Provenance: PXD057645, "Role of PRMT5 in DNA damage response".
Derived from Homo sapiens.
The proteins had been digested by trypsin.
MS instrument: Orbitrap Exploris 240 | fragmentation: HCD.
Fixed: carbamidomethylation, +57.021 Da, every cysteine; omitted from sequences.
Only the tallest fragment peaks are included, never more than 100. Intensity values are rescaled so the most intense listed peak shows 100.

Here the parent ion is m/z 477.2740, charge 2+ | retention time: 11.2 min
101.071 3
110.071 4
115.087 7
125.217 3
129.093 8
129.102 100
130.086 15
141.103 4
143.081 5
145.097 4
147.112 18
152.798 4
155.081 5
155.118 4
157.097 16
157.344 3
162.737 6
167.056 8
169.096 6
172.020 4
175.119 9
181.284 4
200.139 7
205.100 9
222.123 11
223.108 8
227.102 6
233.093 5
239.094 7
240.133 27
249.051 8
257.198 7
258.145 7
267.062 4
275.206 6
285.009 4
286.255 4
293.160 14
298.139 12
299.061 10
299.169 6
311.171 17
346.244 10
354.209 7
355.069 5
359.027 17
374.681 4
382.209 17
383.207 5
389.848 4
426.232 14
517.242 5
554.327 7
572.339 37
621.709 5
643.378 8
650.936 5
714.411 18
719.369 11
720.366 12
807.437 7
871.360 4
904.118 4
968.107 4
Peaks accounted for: 101.071 Imm-Q, 129.102 y1-H2O, 130.086 y1-NH3, 147.112 y1, 222.123 b2-H2O, 223.108 b2-NH3, 240.133 b2, 257.198 y2-H2O, 275.206 y2, 293.160 b3-H2O, 298.139 int. APE, 311.171 b3, 346.244 y3, 382.209 b4, 426.232 int. PEAK, 554.327 y5-H2O, 572.339 y5, 643.378 y6, 714.411 y7, 807.437 b8
Candidates:
1) (pyro)-QKAAPEAKK (99%)
Modified residues: cyclisation to pyroglutamate on the N-terminus | Monoisotopic mass: 952.5342 Da | Intensity explained: 57% | Bonds covered: 6 of 8 | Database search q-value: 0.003 | Protein's organism: Homo sapiens | Observed mass: 952.533 Da | Order not fixed by the main ion series: Q1-K2, P5-E6